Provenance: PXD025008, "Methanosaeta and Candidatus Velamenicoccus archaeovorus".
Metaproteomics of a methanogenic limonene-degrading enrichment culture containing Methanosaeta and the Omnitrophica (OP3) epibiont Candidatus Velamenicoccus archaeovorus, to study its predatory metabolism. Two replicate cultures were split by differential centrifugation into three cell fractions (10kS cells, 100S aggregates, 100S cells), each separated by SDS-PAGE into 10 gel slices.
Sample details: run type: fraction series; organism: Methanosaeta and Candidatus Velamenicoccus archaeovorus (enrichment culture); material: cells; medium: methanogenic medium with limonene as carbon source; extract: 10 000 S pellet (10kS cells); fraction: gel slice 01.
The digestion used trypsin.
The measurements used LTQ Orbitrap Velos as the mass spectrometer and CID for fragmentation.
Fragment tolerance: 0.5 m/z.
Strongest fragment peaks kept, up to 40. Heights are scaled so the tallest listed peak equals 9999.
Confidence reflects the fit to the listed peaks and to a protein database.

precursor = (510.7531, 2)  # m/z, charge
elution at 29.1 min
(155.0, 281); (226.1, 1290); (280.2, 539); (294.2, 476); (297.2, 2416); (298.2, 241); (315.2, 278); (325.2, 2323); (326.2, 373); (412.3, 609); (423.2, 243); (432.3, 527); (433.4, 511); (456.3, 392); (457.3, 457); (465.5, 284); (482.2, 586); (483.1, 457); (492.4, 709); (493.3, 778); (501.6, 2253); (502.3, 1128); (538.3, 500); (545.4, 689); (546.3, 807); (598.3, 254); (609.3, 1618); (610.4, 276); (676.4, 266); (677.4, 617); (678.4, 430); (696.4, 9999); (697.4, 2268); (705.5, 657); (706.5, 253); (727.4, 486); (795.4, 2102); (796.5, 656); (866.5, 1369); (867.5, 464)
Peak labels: 696.4 y6; 297.2 a4; 325.2 b4; 697.4 y6 iso1; 501.6 p-H2O++; 795.4 y7; 609.3 y5; 866.5 y8; 226.1 b3; 796.5 y7 iso1; 412.3 b5; 482.2 y9++; 538.3 y4; 727.4 b8; 294.2 y2; 867.5 y8 iso1; 155.0 b2; 610.4 y5 iso1; 598.3 b7; 423.2 y3
Best match: GPAVSADEFK, probability 99%
Precursor error: -0.7 ppm; Intensity explained: 75%; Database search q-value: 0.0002